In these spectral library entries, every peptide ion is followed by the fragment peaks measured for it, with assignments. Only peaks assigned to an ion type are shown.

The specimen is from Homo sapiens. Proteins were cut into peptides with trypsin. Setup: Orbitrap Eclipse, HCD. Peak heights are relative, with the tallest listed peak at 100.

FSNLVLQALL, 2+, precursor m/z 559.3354
Masse 120.080 Int. 55 <F immonium>
Masse 132.102 Int. 74 <y1+>
Masse 157.133 Int. 34 <internal AL-CO>
Masse 185.128 Int. 23 <internal AL>
Masse 200.102 Int. 14 <internal QA>
Masse 200.139 Int. 12 <internal NL-CO>
Masse 202.081 Int. 12 <internal SN>
Masse 207.113 Int. 15 <a2+>
Masse 213.159 Int. 8 <internal LV>
Masse 228.134 Int. 9 <internal NL>
Masse 235.107 Int. 13 <b2+>
Masse 242.149 Int. 57 <internal LQ>
Masse 245.185 Int. 58 <y2+>
Masse 313.186 Int. 67 <internal LQA>
Masse 315.165 Int. 32 <internal SNL>
Masse 327.202 Int. 12 <internal NLV>
Masse 331.139 Int. 17 <b3-H2O+>
Masse 349.150 Int. 55 <b3+>
Masse 412.257 Int. 17 <internal VLQA>
Masse 414.236 Int. 17 <internal SNLV>
Masse 426.270 Int. 20 <y4-H2O+>
Masse 434.239 Int. 37 <a4+>
Masse 462.233 Int. 52 <b4+>
Masse 533.306 Int. 31 <a5+>
Masse 543.290 Int. 14 <b5-H2O+>
Masse 544.278 Int. 25 <b5-NH3+>
Masse 561.301 Int. 100 <b5+>
Masse 657.362 Int. 20 <b6-NH3+>
Masse 674.386 Int. 62 <b6+>
Masse 785.418 Int. 14 <b7-NH3+>
Masse 802.446 Int. 33 <b7+>
Masse 855.478 Int. 9 <b8-H2O+>
Masse 873.476 Int. 41 <b8+>
Est. probability: 0.99

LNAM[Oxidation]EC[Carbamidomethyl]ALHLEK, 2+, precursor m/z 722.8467
Masse 129.102 Int. 95 <y1-H2O+>
Masse 130.086 Int. 30 <y1-NH3+>
Masse 147.113 Int. 73 <y1+>
Masse 228.133 Int. 80 <b2+>
Masse 258.145 Int. 45 <y2-H2O+>
Masse 276.156 Int. 35 <y2+>
Masse 299.172 Int. 27 <b3+>
Masse 380.192 Int. 36 <internal HLE>
Masse 389.237 Int. 48 <y3+>
Masse 491.247 Int. 63 <y8-H2O++>
Masse 526.297 Int. 97 <y4+>
Masse 541.764 Int. 24 <y9-CH4SO++>
Masse 573.765 Int. 25 <y9++>
Masse 576.268 Int. 40 <b10-H2O++>
Masse 577.287 Int. 31 <y10-CH4SO++>
Masse 609.284 Int. 84 <y10++>
Masse 639.383 Int. 33 <y5+>
Masse 666.313 Int. 47 <y11++>
Masse 690.849 Int. 59 <prec-CH4SO++>
Masse 710.422 Int. 48 <y6+>
Masse 870.448 Int. 54 <y7+>
Masse 981.481 Int. 29 <y8-H2O+>
Masse 999.494 Int. 100 <y8+>
Masse 1082.534 Int. 30 <y9-CH4SO+>
Masse 1146.527 Int. 41 <y9+>
Masse 1153.567 Int. 48 <y10-CH4SO+>
Masse 1217.555 Int. 45 <y10+>
Est. probability: 0.99